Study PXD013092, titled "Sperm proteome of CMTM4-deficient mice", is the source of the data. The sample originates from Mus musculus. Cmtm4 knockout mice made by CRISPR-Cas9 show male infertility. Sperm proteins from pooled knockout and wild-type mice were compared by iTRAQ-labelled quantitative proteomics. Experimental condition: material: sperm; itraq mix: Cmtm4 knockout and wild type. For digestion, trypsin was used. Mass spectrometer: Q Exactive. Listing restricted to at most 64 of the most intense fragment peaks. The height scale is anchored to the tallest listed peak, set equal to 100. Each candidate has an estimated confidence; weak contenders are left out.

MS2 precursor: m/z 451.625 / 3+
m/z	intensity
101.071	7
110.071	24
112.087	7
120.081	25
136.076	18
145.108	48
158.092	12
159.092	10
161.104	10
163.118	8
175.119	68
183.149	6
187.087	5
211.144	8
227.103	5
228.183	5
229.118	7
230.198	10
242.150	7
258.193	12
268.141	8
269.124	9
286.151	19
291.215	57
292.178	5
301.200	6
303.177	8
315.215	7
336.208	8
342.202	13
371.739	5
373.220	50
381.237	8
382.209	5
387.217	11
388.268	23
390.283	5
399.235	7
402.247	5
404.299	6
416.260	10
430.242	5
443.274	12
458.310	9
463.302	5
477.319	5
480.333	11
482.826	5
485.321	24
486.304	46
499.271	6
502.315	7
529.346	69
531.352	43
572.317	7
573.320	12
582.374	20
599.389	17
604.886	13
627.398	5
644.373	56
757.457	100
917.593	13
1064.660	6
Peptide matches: {"[+144.1021]-FPLLRPPPK[+144.1021]": "99%"}
Modified residues: an iTRAQ 4-plex tag on the N-terminus and an iTRAQ 4-plex tag on K9 | Molecular formula: C61[13C]6H109N15[15N]2O12 | Bond coverage: 7 of 8 | Organism: Mus musculus | Neutral mass: 1351.853 Da
Assigned peaks: 291.215 = y1, 388.268 = y2, 485.321 = y3, 582.374 = y4, 482.826 = y7(2+), 531.352 = y8(2+), 292.178 = b1, 502.315 = b3, 112.087 = imm. R-NH3, 120.081 = imm. F, 145.108 = intact tag